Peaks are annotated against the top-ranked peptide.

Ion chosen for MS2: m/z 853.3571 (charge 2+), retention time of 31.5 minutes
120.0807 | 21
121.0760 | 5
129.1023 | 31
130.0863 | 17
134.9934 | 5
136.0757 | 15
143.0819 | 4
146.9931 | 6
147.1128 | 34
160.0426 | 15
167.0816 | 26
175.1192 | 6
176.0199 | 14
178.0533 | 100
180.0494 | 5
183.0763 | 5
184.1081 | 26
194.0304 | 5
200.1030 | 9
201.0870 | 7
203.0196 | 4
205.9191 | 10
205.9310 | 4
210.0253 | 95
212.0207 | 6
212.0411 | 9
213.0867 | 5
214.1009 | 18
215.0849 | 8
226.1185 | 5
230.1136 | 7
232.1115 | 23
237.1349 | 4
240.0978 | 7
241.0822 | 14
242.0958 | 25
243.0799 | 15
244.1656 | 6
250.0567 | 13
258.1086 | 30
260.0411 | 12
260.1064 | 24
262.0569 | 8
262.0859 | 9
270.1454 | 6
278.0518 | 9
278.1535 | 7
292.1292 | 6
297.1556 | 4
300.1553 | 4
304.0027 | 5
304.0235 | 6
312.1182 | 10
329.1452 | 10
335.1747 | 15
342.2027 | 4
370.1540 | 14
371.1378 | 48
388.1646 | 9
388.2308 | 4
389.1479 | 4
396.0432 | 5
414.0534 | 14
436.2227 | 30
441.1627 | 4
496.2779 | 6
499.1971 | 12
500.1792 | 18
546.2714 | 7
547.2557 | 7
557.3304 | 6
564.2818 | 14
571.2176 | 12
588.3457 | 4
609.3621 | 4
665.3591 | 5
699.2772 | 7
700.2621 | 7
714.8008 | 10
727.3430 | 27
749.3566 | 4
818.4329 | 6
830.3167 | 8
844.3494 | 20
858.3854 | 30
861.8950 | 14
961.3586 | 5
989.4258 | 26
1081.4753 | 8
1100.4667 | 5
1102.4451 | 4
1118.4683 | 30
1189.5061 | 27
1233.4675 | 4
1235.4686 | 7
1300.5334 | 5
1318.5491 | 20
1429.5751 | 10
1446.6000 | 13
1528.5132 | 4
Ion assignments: y1 at 147.1128, y2 at 278.1535, y3 at 335.1747, y4 at 436.2227, y5 at 564.2818, y6 at 727.3430, y7 at 858.3854, y8 at 989.4258, y9 at 1118.4683, y10 at 1189.5061, y11 at 1318.5491, y12 at 1446.6000, b2 at 260.1064, b3 at 388.1646, y1-H2O at 129.1023, y1-NH3 at 130.0863, y5-H2O at 546.2714, y5-NH3 at 547.2557, y9-H2O at 1100.4667, y11-H2O at 1300.5334, y12-NH3 at 1429.5751, y12-H2O++ at 714.8008, b2-H2O at 242.0958, b2-NH3 at 243.0799, b3-H2O at 370.1540, b3-NH3 at 371.1378, b4-H2O at 499.1971, b4-NH3 at 500.1792, b5-NH3 at 571.2176, b6-H2O at 699.2772, b6-NH3 at 700.2621, b7-H2O at 830.3167, b8-H2O at 961.3586, a2 at 232.1115, prec-H2O++ at 844.3494, internal EA-H2O at 183.0763, internal EA at 201.0870, internal QT at 230.1136, internal QE-H2O at 240.0978, internal QE at 258.1086, internal YQ at 292.1292, internal QEA at 329.1452, internal MQE at 389.1479, immonium Y at 136.0757
Peptide candidates:
1. QMQEAEMMYQTGMK, probability 99%
PTMs: none
Elemental formula: C69H112N18O24S4
Monoisotopic mass: 1704.6980 Da
Cleavages seen: 12 of 13
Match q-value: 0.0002
Source protein: Protein sel-1 homolog 1 (SEL1L, Q9UBV2)
Order not shown by the fragments: Q1-M2

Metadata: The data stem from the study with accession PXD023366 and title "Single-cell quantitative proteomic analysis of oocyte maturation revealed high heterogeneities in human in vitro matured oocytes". Biological source: Homo sapiens. Sample details: material: oocyte (single cell); time: germinal vesicle stage; treatment: none (immature). Proteins were proteolysed with trypsin. Mass spectrometer: Q Exactive HF. Fragmentation method: HCD.